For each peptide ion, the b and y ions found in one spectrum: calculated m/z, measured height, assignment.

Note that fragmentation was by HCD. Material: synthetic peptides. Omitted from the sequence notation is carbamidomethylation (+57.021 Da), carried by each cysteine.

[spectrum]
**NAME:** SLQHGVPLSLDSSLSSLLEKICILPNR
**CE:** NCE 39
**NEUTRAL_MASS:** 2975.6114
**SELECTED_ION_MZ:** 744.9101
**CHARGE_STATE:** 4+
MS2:
m/z 175.119 | ab 24 | ion y1
m/z 201.123 | ab 46 | ion b2
m/z 289.162 | ab 8 | ion y2
m/z 311.669 | ab 2 | ion b6^2
m/z 329.182 | ab 4 | ion b3
m/z 360.195 | ab 10 | ion b7^2
m/z 386.215 | ab 73 | ion y3
m/z 416.737 | ab 1 | ion b8^2
m/z 443.252 | ab 4 | ion y7^2
m/z 460.253 | ab 7 | ion b9^2
m/z 466.241 | ab 11 | ion b4
m/z 499.299 | ab 32 | ion y4
m/z 507.300 | ab 8 | ion y8^2
m/z 516.795 | ab 2 | ion b10^2
m/z 523.262 | ab 43 | ion b5
m/z 571.821 | ab 5 | ion y9^2
m/z 574.309 | ab 4 | ion b11^2
m/z 612.383 | ab 18 | ion y5
m/z 622.331 | ab 100 | ion b6
m/z 628.363 | ab 7 | ion y10^2
m/z 684.905 | ab 4 | ion y11^2
m/z 719.383 | ab 3 | ion b7
m/z 728.421 | ab 4 | ion y12^2
m/z 761.399 | ab 2 | ion b15^2
m/z 771.937 | ab 8 | ion y13^2
m/z 772.413 | ab 61 | ion y6
m/z 832.468 | ab 16 | ion b8
m/z 885.497 | ab 36 | ion y7
m/z 915.511 | ab 1 | ion y16^2
m/z 919.500 | ab 9 | ion b9
m/z 1013.592 | ab 18 | ion y8
m/z 1032.584 | ab 2 | ion b10
m/z 1142.635 | ab 22 | ion y9
m/z 1147.611 | ab 3 | ion b11
m/z 1255.719 | ab 12 | ion y10
m/z 1321.675 | ab 1 | ion b13
m/z 1368.803 | ab 3 | ion y11
m/z 1455.835 | ab 3 | ion y12
m/z 1542.867 | ab 4 | ion y13

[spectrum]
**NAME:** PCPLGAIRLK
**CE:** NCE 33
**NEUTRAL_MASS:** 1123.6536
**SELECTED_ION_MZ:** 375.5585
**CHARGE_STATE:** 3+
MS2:
m/z 147.113 | ab 6 | ion y1
m/z 258.091 | ab 53 | ion b2
m/z 260.197 | ab 3 | ion y2
m/z 265.195 | ab 3 | ion y4^2
m/z 300.713 | ab 4 | ion y5^2
m/z 329.224 | ab 5 | ion y6^2
m/z 355.143 | ab 10 | ion b3
m/z 385.766 | ab 4 | ion y7^2
m/z 416.298 | ab 15 | ion y3
m/z 433.239 | ab 3 | ion b8^2
m/z 434.292 | ab 21 | ion y8^2
m/z 468.228 | ab 2 | ion b4
m/z 514.308 | ab 7 | ion y9^2
m/z 525.249 | ab 9 | ion b5
m/z 529.382 | ab 24 | ion y4
m/z 596.286 | ab 3 | ion b6
m/z 600.419 | ab 14 | ion y5
m/z 657.441 | ab 100 | ion y6
m/z 770.525 | ab 44 | ion y7
m/z 867.577 | ab 3 | ion y8

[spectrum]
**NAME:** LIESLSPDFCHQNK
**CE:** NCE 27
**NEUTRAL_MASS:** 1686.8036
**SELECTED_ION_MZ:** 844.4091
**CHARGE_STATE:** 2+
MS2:
m/z 147.113 | ab 5 | ion y1
m/z 227.175 | ab 35 | ion b2
m/z 261.156 | ab 8 | ion y2
m/z 356.218 | ab 12 | ion b3
m/z 389.214 | ab 4 | ion y3
m/z 443.250 | ab 21 | ion b4
m/z 523.230 | ab 9 | ion y8^2
m/z 526.273 | ab 9 | ion y4
m/z 556.334 | ab 7 | ion b5
m/z 566.746 | ab 7 | ion y9^2
m/z 623.288 | ab 3 | ion y10^2
m/z 643.366 | ab 11 | ion b6
m/z 666.804 | ab 14 | ion y11^2
m/z 686.304 | ab 6 | ion y5
m/z 731.325 | ab 42 | ion y12^2
m/z 787.867 | ab 7 | ion y13^2
m/z 833.372 | ab 12 | ion y6
m/z 948.399 | ab 5 | ion y7
m/z 1045.452 | ab 100 | ion y8
m/z 1132.484 | ab 78 | ion y9
m/z 1245.568 | ab 11 | ion y10
m/z 1299.604 | ab 4 | ion b11
m/z 1332.600 | ab 18 | ion y11
m/z 1427.662 | ab 4 | ion b12
m/z 1461.643 | ab 19 | ion y12

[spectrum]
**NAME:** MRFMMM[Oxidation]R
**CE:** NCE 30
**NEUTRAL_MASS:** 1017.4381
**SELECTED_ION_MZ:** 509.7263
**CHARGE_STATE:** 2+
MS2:
m/z 175.119 | ab 100 | ion y1
m/z 288.149 | ab 21 | ion b2
m/z 566.258 | ab 22 | ion b4
m/z 697.298 | ab 40 | ion b5
m/z 731.304 | ab 28 | ion y5
m/z 844.334 | ab 15 | ion b6

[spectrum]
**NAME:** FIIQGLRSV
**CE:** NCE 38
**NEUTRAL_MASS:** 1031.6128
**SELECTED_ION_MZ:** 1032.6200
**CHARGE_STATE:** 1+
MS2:
m/z 205.118 | ab 3 | ion y2
m/z 261.160 | ab 100 | ion b2
m/z 361.219 | ab 8 | ion y3
m/z 374.244 | ab 13 | ion b3
m/z 474.303 | ab 4 | ion y4
m/z 502.302 | ab 5 | ion b4
m/z 531.325 | ab 17 | ion y5
m/z 559.324 | ab 14 | ion b5
m/z 659.383 | ab 6 | ion y6
m/z 672.408 | ab 3 | ion b6
m/z 772.468 | ab 5 | ion y7
m/z 828.509 | ab 15 | ion b7
m/z 915.541 | ab 6 | ion b8

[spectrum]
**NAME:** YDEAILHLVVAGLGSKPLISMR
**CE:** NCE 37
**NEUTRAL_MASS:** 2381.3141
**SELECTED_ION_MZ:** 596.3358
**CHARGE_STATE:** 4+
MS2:
m/z 175.119 | ab 14 | ion y1
m/z 279.098 | ab 23 | ion b2
m/z 358.710 | ab 7 | ion y6^2
m/z 393.191 | ab 8 | ion y3
m/z 408.140 | ab 5 | ion b3
m/z 421.706 | ab 3 | ion b7^2
m/z 422.757 | ab 3 | ion y7^2
m/z 494.784 | ab 7 | ion y9^2
m/z 506.276 | ab 12 | ion y4
m/z 551.326 | ab 3 | ion y10^2
m/z 559.999 | ab 4 | ion y16^3
m/z 579.837 | ab 9 | ion y11^2
m/z 615.355 | ab 14 | ion y12^2
m/z 619.360 | ab 7 | ion y5
m/z 659.068 | ab 3 | ion y19^3
m/z 664.890 | ab 11 | ion y13^2
m/z 702.082 | ab 6 | ion y20^3
m/z 714.424 | ab 12 | ion y14^2
m/z 716.412 | ab 100 | ion y6
m/z 770.966 | ab 10 | ion y15^2
m/z 839.495 | ab 13 | ion y16^2
m/z 842.404 | ab 4 | ion b7
m/z 844.507 | ab 8 | ion y7
m/z 931.539 | ab 8 | ion y8
m/z 988.561 | ab 20 | ion y9
m/z 1054.557 | ab 3 | ion b9
m/z 1101.645 | ab 4 | ion y10
m/z 1158.666 | ab 9 | ion y11
m/z 1229.703 | ab 7 | ion y12
m/z 1328.772 | ab 6 | ion y13
m/z 1427.840 | ab 4 | ion y14

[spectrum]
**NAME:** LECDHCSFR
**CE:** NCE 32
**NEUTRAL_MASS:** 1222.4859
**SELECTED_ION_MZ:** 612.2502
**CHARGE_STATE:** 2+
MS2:
m/z 175.119 | ab 51 | ion y1
m/z 409.219 | ab 33 | ion y3
m/z 491.187 | ab 100 | ion y7^2
m/z 555.708 | ab 33 | ion y8^2
m/z 569.250 | ab 39 | ion y4
m/z 821.336 | ab 48 | ion y6
m/z 981.367 | ab 81 | ion y7
m/z 1110.409 | ab 28 | ion y8

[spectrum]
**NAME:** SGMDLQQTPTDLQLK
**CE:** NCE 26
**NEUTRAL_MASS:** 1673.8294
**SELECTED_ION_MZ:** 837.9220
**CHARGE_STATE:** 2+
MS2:
m/z 145.061 | ab 1 | ion b2
m/z 147.113 | ab 6 | ion y1
m/z 260.197 | ab 10 | ion y2
m/z 276.101 | ab 3 | ion b3
m/z 388.255 | ab 10 | ion y3
m/z 391.128 | ab 27 | ion b4
m/z 407.737 | ab 1 | ion y7^2
m/z 501.340 | ab 10 | ion y4
m/z 504.212 | ab 24 | ion b5
m/z 586.320 | ab 4 | ion y10^2
m/z 616.366 | ab 4 | ion y5
m/z 632.271 | ab 21 | ion b6
m/z 642.862 | ab 2 | ion y11^2
m/z 700.375 | ab 1 | ion y12^2
m/z 717.414 | ab 2 | ion y6
m/z 760.329 | ab 16 | ion b7
m/z 765.895 | ab 2 | ion y13^2
m/z 794.406 | ab 1 | ion y14^2
m/z 814.467 | ab 100 | ion y7
m/z 861.377 | ab 22 | ion b8
m/z 915.515 | ab 63 | ion y8
m/z 1043.573 | ab 39 | ion y9
m/z 1059.478 | ab 1 | ion b10
m/z 1171.632 | ab 28 | ion y10
m/z 1174.505 | ab 2 | ion b11
m/z 1284.716 | ab 6 | ion y11
m/z 1287.589 | ab 2 | ion b12
m/z 1399.743 | ab 3 | ion y12
m/z 1415.647 | ab 1 | ion b13
m/z 1528.731 | ab 1 | ion b14

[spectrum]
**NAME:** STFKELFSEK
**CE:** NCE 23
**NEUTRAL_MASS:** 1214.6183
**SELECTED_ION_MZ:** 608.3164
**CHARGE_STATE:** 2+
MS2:
m/z 147.113 | ab 26 | ion y1
m/z 189.087 | ab 20 | ion b2
m/z 336.155 | ab 3 | ion b3
m/z 363.187 | ab 24 | ion y3
m/z 440.742 | ab 10 | ion y7^2
m/z 464.250 | ab 7 | ion b4
m/z 510.256 | ab 19 | ion y4
m/z 514.277 | ab 100 | ion y8^2
m/z 564.800 | ab 22 | ion y9^2
m/z 593.293 | ab 24 | ion b5
m/z 623.340 | ab 24 | ion y5
m/z 706.377 | ab 13 | ion b6
m/z 752.383 | ab 62 | ion y6
m/z 853.445 | ab 17 | ion b7
m/z 880.477 | ab 43 | ion y7
m/z 940.477 | ab 9 | ion b8
m/z 1027.546 | ab 45 | ion y8
m/z 1069.520 | ab 22 | ion b9